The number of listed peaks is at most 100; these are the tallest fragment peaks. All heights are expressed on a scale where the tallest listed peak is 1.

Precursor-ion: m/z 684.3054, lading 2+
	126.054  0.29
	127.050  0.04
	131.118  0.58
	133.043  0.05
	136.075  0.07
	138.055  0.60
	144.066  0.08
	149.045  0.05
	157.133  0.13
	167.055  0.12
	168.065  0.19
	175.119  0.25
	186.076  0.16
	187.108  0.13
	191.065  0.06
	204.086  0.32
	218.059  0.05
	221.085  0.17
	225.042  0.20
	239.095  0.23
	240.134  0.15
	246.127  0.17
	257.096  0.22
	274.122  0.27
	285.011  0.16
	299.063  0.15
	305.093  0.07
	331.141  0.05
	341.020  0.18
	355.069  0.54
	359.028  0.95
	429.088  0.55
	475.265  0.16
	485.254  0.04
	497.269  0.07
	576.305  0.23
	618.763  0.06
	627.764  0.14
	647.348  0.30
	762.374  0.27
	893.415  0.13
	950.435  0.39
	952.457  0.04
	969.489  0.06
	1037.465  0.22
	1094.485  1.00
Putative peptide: LC[Carbamidomethyl]GSGMDATGTAAR
Reliability: 99%
PTMs: carbamidomethylation on C2; Molecular formula: C52H90N18O21S2; Precursor error: -0.5 ppm; Intensity explained: 36%; Backbone bonds with an ion: 10 of 13; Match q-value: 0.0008; Stretches of unproven order: G10-A13
Fragment matches: 1094.49 = y12+, 950.44 = y10+, 647.35 = y7+, 274.12 = b2+, 762.37 = y8+, 175.12 = y1+, 576.31 = y6+, 1037.47 = y11+, 246.13 = a2+, 475.27 = y5+, 627.76 = y13++, 893.42 = y9+, 305.09 = internal C[Carbamidomethyl]GS, 618.76 = y13-H2O++, 133.04 = imm(C(cam)), 331.14 = b3+

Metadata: Digestion of the proteins employed trypsin. Fragmentation was carried out by HCD, with Q Exactive HF as the instrument.